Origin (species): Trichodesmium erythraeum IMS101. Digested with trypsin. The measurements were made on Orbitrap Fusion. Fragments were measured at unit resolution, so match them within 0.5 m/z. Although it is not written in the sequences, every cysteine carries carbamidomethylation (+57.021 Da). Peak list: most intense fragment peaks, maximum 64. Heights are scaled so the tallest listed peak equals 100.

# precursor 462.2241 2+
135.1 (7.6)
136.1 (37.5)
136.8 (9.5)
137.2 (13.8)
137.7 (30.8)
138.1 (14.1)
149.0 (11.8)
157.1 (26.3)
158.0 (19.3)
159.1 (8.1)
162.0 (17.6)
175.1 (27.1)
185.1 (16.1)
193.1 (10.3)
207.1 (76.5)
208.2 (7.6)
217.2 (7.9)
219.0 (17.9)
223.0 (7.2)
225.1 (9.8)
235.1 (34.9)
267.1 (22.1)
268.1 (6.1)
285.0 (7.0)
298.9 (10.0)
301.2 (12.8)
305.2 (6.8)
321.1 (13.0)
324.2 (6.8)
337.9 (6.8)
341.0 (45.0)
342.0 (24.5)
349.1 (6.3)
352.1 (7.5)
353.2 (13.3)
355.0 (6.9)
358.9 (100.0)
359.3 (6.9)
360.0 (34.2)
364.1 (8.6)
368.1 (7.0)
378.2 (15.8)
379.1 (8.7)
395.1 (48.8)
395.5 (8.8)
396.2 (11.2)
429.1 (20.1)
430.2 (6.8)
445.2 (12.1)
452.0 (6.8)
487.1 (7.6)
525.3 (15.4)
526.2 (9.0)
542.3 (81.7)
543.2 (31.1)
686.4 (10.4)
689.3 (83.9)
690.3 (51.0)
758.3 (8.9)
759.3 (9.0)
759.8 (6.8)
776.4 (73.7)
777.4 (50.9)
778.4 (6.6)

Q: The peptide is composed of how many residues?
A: 7 amino acid residues.

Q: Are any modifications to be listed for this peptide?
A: None to report.

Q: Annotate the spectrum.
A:
| m/z | ion |
|---|---|
| 175.1 | y1 |
| 395.1 | y3 |
| 542.3 | y4 |
| 689.3 | y5 |
| 776.4 | y6 |
| 235.1 | b2 |
| 157.1 | y1-H2O |
| 321.1 | y2-NH3 |
| 378.2 | y3-NH3 |
| 758.3 | y6-H2O |
| 759.3 | y6-NH3 |
| 217.2 | b2-H2O |
| 364.1 | b3-H2O |
| 207.1 | a2 |
| 136.1 | Imm-Y |
| 543.2 | y4 M+1 |

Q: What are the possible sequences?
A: FSFFGYR (confidence 0.99)

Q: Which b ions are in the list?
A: b2.

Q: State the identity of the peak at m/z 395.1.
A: The signal at m/z 395.1 corresponds to y3, namely the last 3 residues (GYR), charge 1+.

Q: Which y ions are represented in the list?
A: y1, y3, y4, y5 and y6.

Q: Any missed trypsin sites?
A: It has none.